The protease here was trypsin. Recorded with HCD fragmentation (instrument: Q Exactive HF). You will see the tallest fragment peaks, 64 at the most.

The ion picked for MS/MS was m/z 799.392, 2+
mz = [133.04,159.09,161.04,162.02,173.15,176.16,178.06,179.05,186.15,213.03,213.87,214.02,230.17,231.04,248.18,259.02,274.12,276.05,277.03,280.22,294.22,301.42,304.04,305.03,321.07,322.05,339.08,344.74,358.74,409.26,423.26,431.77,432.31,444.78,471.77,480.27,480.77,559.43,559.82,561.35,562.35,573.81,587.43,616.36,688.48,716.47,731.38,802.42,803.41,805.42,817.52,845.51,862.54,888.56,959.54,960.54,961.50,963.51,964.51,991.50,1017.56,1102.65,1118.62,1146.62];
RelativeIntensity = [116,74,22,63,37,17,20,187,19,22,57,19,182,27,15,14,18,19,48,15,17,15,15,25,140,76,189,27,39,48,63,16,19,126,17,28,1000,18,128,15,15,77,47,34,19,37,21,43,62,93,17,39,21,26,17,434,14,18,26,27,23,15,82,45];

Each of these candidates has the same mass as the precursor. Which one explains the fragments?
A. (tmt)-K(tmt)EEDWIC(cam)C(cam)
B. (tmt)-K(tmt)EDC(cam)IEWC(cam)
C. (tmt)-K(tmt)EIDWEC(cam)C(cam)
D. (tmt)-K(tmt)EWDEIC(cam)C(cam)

A; (tmt)-K(tmt)EEDWIC(cam)C(cam).

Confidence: 99%
Ions assigned: 480.77 [b4++]; 960.54 [b4]; 339.08 [y2]; 179.05 [y1]; 230.17 [cleaved tag]; 321.07 [y2-H2O]; 133.04 [immonium C(cam)]; 1118.62 [a5]; 573.81 [b5++]; 159.09 [immonium W]; 587.43 [b1]; 1146.62 [b5]; 845.51 [b3]; 716.47 [b2]; 161.04 [y1-H2O]; 688.48 [a2]; 559.43 [a1]; 274.12 [int. IC(cam)]; 817.52 [a3]; 471.77 [b4-H2O++]